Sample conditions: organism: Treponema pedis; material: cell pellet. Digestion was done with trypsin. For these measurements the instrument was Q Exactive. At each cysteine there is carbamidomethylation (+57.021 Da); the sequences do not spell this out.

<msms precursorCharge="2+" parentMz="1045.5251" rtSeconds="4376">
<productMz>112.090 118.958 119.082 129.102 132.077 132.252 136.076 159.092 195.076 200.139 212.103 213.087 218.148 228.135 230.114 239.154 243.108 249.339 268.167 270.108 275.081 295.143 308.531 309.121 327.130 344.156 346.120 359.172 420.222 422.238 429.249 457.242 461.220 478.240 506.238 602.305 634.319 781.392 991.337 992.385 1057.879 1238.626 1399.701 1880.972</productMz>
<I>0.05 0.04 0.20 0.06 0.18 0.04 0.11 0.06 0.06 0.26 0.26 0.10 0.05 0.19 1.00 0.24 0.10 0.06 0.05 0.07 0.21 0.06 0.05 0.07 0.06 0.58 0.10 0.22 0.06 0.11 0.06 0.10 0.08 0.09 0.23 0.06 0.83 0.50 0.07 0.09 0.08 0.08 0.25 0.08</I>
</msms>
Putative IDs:
- TQNIYAPNFFIFPDGFAK	90%
Modifications: none; Elemental formula: C102H140N22O26; Calculated mass: 2089.0309 Da; Error: +2.3 ppm; Share of listed intensity explained: 71%; Protein: CarB (TPE_2487, S6A950); Precursor neutral mass: 2089.036 Da; Order not shown by the fragments: T1-Q2, Y5-A6, P7-I11, P13-D14, G15-F16, A17-K18
Interpreted peaks: y1-H2O (129.102) | immonium Y (136.076) | y2-H2O (200.139) | b2-H2O (212.103) | b2-NH3 (213.087) | y2 (218.148) | int(NI) (228.135) | b2 (230.114) | int(QN) (243.108) | int(PDG) (270.108) | int(FF) (295.143) | b3-NH3 (327.130) | b3 (344.156) | int(PNF) (359.172) | y4 (422.238) | a4 (429.249) | b4 (457.242) | int(PNFF) (506.238) | y6 (634.319) | y7 (781.392) | y12 (1399.701)